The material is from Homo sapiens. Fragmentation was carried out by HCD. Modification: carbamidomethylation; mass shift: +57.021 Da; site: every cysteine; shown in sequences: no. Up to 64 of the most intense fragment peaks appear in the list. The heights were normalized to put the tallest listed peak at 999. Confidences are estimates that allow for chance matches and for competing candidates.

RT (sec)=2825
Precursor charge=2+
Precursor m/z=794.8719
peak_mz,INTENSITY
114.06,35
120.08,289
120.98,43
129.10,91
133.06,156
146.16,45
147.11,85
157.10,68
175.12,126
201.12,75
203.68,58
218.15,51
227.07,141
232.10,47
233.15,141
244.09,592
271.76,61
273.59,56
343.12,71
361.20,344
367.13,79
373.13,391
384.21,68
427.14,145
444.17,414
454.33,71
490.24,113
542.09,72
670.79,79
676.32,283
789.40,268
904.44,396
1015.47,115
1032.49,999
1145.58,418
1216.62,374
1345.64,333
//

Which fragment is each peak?
y1 175.12, y2 361.20, y3 490.24, y4 676.32, y5 789.40, y6 904.44, y7 1032.49, y8 1145.58, y9 1216.62, y10 1345.64, b2 244.09, b3 373.13, b4 444.17, y7-NH3 1015.47, b2-NH3 227.07, b4-NH3 427.14

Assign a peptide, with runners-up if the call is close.
1) DQEAIQDLWQ[Deamidated]WR: very high, 99%